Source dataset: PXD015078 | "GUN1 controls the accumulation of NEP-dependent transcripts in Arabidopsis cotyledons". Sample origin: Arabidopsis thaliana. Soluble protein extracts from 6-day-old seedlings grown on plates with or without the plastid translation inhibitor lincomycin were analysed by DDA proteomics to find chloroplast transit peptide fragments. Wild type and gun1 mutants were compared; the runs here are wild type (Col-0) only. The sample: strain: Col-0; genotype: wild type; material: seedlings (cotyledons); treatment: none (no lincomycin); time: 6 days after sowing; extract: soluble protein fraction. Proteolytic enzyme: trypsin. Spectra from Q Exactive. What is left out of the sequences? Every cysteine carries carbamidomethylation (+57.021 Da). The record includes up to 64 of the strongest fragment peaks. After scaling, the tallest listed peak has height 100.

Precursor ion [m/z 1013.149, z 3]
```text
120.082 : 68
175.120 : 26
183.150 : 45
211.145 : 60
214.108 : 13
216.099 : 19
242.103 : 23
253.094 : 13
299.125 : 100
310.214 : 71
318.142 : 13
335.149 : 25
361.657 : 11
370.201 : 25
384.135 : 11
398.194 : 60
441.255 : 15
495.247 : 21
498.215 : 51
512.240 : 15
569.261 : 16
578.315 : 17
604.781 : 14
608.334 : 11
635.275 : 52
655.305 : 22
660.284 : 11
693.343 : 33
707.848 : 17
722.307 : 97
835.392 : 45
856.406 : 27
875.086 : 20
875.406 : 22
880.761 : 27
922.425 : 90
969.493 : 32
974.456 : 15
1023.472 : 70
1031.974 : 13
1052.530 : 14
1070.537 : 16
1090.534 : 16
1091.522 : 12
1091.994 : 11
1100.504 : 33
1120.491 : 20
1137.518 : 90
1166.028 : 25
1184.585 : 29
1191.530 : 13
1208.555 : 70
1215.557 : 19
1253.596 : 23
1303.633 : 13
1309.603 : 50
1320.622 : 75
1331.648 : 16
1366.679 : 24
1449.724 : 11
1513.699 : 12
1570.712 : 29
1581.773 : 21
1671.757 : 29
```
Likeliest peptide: unknown